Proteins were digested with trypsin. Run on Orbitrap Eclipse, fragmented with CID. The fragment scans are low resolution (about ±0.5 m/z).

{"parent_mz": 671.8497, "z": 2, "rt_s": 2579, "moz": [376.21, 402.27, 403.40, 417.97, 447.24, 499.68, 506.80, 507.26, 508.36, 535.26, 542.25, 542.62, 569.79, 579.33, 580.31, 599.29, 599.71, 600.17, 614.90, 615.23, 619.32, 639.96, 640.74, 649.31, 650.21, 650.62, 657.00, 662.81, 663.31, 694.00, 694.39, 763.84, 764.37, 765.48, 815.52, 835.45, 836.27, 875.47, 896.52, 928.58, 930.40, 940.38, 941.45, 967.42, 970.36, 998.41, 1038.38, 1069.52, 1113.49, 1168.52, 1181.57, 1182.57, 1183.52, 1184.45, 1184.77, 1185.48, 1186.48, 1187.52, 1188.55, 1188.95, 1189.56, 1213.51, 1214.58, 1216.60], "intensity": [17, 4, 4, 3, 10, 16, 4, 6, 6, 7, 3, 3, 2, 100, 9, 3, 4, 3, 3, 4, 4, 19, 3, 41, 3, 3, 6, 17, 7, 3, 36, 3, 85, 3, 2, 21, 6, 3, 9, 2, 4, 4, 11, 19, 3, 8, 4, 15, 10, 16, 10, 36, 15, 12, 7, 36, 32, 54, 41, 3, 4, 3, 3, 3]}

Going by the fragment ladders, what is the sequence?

Neutral precursor mass: 1341.685 Da, from m/z 671.8497 at charge 2+.

y series (read from the C-terminus; start 19.018, water plus a proton):
y? 579.33: +560.31 = maybe K(+304.21) + Q; order not shown
y? 694.39: +115.06 = D
y? 896.52: +202.13 = maybe A + M, or D + S, or T + T; order not shown
y? 967.42: +70.90 = A
The last y ion falls 375.27 short of MH+, which corresponds to A with the terminal +304.21

b series, read from the N-terminus, starting from a proton (1.007):
b1 376.21: +375.20 = A with the terminal +304.21
b2 447.24: +71.03 = A
b4 649.31: +202.07 = maybe A + M, or D + S, or T + T; order not shown
b5 764.37: +115.06 = D
b6 835.45: +71.08 = A
b7 998.41: +162.96 = Y
b8 1069.52: +71.11 = A
b9 1168.52: +99.00 = V
What is left from the last b ion to MH+ less water: 156.16 = R

What the steps support is [TMTpro]-AA(202.07 Da)DAYAVR; they leave the rest open.

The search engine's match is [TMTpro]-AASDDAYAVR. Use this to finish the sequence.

202.07 = SD (calculated 202.059)
Whole peptide: calculated 1341.685 Da, measured 1341.685.

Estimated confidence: firm
Annotation:
376.21 → b1
447.24 → b2
579.33 → y5
580.31 → y5 13C
649.31 → b4
650.21 → b4 13C
662.81 → p-H2O²⁺
694.39 → y6
764.37 → b5
765.48 → b5 13C
835.45 → b6
836.27 → b6 13C
896.52 → y8
967.42 → y9
998.41 → b7
1069.52 → b8
1168.52 → b9